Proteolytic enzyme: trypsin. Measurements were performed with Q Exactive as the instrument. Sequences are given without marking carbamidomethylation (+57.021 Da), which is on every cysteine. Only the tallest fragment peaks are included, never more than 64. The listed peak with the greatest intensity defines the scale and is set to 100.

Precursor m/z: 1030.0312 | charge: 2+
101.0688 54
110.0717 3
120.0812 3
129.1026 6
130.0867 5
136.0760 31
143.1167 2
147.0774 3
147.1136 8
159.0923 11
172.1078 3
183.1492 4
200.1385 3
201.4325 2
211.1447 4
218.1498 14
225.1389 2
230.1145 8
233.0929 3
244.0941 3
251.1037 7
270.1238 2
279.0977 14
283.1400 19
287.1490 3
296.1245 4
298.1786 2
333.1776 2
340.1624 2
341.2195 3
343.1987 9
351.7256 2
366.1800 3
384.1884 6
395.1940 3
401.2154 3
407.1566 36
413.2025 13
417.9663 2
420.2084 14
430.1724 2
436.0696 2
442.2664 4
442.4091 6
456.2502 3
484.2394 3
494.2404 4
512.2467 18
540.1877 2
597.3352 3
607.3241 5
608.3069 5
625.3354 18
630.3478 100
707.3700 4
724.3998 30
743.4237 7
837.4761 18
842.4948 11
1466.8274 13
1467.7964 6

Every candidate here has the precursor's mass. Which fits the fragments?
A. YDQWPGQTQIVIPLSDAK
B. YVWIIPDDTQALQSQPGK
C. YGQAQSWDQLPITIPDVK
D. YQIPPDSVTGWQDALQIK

A = YDQWPGQTQIVIPLSDAK.

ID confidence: 0.99
Fragment annotation: 147.1136 = y1 +K, 218.1498 = y2 +A, 333.1776 = y3 +D, 420.2084 = y4 +S, 630.3478 = y6 +PL, 743.4237 = y7 +I, 842.4948 = y8 +V, 1466.8274 = y14, 279.0977 = b2 +YD, 407.1566 = b3 +Q, 129.1026 = y1-H2O, 130.0867 = y1-NH3, 200.1385 = y2-H2O, 251.1037 = a2, 183.1492 = int IP-CO, 211.1447 = int IP, 230.1145 = int QT, 244.0941 = int DQ, 283.1400 = int PGQ, 298.1786 = int PLS, 341.2195 = int QIV, 343.1987 = int TQI, 384.1884 = int PGQT, 413.2025 = int PLSD, 430.1724 = int DQW, 442.2664 = int TQIV, 484.2394 = int PLSDA, 512.2467 = int PGQTQ, 625.3354 = int PGQTQI, 136.0760 = Y immonium, 159.0923 = W immonium